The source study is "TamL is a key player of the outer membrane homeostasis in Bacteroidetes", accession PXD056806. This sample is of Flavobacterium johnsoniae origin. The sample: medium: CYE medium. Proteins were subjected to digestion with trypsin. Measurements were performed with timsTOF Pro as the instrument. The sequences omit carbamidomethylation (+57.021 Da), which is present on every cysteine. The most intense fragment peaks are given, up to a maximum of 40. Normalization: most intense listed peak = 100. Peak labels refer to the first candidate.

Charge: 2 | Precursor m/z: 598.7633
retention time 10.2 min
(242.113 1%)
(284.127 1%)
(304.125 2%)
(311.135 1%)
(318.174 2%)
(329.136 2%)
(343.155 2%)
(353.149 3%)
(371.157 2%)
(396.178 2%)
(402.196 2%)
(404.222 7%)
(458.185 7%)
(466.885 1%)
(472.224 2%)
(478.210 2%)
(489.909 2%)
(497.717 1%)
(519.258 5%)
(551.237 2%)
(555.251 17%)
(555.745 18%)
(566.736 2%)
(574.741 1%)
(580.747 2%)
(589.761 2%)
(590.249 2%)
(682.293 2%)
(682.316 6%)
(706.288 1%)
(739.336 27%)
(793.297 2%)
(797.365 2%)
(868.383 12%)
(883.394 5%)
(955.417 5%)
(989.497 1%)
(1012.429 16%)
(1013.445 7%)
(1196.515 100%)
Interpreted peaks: 404.222 = y4, 519.258 = y5 +D, 682.316 = y6 +Y, 739.336 = y7 +G, 868.383 = y8 +E, 955.417 = y9 +S, 478.210 = y9 2+, 1012.429 = y10 +G, 555.251 = y11 2+ +P, 242.113 = b3 +SPG, 458.185 = b5 +SE, 793.297 = b8 +GYD, 497.717 = y10-H2O 2+, 311.135 = b4-H2O, 589.761 = precursor-H2O 2+, 590.249 = precursor-NH3 2+, 1196.515 = precursor, 371.157 = PGSE internal
Putative peptide: SPGSEGYDTAGR
Confidence in the match: high
Modified residues: none
Elemental formula: C48H73N15O21
Matched intensity: 77%
Bonds covered: 8 of 11
Protein: DUF3570 domain-containing protein (Fjoh_3759, A5FDE8)
Position in protein: 189-200
Neutral mass: 1195.512 Da